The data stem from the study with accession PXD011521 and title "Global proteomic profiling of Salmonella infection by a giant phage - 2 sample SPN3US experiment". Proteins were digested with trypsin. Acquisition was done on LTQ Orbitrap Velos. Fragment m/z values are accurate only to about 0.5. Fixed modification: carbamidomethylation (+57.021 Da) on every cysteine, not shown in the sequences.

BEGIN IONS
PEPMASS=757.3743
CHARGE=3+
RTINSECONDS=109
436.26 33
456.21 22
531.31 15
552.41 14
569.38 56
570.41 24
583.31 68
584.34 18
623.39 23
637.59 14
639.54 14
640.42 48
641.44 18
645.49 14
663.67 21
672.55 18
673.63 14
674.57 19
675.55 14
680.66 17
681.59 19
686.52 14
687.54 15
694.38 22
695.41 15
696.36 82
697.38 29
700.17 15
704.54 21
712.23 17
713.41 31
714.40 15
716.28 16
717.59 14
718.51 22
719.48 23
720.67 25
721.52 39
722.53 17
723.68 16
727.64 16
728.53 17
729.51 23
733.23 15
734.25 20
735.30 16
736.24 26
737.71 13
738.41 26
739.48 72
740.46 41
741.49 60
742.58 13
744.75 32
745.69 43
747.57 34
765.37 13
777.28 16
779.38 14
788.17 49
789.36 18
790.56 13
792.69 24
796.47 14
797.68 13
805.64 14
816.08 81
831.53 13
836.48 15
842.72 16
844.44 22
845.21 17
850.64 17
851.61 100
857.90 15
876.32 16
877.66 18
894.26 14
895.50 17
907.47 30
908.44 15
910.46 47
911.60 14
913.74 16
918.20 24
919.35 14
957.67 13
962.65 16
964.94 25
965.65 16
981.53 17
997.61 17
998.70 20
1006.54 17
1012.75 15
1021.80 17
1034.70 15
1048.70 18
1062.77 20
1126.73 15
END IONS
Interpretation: IDINIAPLFEYADVLM(ox)CTR
Match probability: 0.99
Other candidates: nothing close
PTMs: oxidation on M16
Calculated monoisotopic mass: 2269.1123 Da
Matched intensity: 36%
Bond coverage: 12 of 18
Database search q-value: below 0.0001
Measured neutral mass: 2269.101 Da
Stretches of unproven order: I1-I5, P7-L8, C17-T18
Marked peaks: 436.26 is y3; 569.38 is b5; 570.41 is b5 isotope; 583.31 is y4; 584.34 is y4 isotope; 623.39 is b6-NH3; 640.42 is b6; 641.44 is b6 isotope; 645.49 is b11++; 696.36 is y5; 697.38 is y5 isotope; 719.48 is b7-H2O; 738.41 is b13++; 788.17 is b14++; 816.08 is y13++; 850.64 is b8; 851.61 is y14++; 910.46 is y7; 911.60 is y7 isotope; 918.20 is b16++; 981.53 is y8; 997.61 is b9; 1048.70 is b18++; 1126.73 is b10